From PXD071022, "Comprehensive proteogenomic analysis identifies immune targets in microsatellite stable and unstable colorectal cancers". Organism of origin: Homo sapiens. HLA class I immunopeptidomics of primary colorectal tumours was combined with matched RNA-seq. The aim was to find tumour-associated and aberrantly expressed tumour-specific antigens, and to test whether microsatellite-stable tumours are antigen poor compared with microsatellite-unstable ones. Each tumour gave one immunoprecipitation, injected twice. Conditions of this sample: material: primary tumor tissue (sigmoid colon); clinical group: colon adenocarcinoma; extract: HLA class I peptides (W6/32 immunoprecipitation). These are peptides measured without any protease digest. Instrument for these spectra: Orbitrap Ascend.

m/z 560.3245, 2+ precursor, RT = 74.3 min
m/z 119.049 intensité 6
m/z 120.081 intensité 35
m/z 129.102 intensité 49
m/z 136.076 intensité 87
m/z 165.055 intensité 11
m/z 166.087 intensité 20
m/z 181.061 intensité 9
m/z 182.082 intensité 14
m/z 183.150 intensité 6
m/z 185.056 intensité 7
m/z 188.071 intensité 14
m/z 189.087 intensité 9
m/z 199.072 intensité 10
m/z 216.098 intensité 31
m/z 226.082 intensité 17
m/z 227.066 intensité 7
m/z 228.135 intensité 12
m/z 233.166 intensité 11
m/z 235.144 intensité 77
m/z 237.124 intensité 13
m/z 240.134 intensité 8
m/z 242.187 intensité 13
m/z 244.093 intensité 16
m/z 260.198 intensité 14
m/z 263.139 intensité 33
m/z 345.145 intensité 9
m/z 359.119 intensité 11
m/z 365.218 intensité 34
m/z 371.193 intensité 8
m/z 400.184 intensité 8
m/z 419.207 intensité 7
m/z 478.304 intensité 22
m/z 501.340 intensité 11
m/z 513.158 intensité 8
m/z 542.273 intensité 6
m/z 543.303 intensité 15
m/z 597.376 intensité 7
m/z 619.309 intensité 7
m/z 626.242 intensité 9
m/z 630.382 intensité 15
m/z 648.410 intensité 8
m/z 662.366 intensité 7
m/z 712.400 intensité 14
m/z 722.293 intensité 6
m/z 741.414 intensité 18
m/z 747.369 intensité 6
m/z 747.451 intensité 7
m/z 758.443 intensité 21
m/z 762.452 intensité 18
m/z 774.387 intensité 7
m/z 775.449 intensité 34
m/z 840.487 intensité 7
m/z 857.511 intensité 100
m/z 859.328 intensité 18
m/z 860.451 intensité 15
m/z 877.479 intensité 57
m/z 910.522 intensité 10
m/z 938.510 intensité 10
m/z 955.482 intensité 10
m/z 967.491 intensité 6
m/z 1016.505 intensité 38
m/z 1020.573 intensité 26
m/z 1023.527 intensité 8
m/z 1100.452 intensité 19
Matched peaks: y2+ +KL = 260.198, y4+ +LQ = 501.340, y5+ +E = 630.382, y6+ +Q = 758.443, y7+ +V = 857.511, y8+ +Y = 1020.573, b2+ +VY = 263.139, b5+ +VQE = 619.309, b7+ +LQ = 860.451, y2-H2O+ = 242.187, y6-NH3+ = 741.414, y7-NH3+ = 840.487, a2+ = 235.144, int QEL = 371.193, imm. Y = 136.076
Proposed sequence: VYVQELQKL
Chance of being right: 99%
Calculated mass: 1118.6336 Da; Precursor error: +0.8 ppm; Taxon: Homo sapiens; Observed mass: 1118.634 Da
Likely interfering peptide: NEDNGIIKAF, 2+, precursor 560.79. Ions: y1+ = 166.087, y2+ = 237.124, b2+ = 244.093, b3+ = 359.119, y3+ = 365.218, y4+ = 478.304, y6+ = 648.410, y7+ = 762.452, y8+ = 877.479, b9+ = 955.482